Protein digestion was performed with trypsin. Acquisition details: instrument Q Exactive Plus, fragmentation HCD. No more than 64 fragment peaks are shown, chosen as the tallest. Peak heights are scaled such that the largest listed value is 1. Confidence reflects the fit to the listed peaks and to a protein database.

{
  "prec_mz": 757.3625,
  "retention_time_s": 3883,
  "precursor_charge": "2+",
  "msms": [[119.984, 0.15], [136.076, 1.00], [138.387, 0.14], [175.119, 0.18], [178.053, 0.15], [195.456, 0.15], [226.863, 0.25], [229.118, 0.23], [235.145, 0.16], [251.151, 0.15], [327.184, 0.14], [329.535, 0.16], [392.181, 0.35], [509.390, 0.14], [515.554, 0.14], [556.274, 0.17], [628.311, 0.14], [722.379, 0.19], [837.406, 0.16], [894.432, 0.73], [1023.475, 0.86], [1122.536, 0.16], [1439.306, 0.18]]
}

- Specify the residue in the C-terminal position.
  Arginine (R)

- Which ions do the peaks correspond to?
  136.076: Imm-Y, 175.119: y1, 229.118: b2, 392.181: b3, 722.379: y6, 837.406: y7, 894.432: y8, 1023.475: y9, 1122.536: y10

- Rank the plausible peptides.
  * LDYVEGDYEAALR (99%)

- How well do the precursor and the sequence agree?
  m/z (calc) = 757.3621; error = +0.5 ppm.

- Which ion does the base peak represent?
  m/z 136.076 is due to Imm-Y, that is, the immonium ion of tyrosine.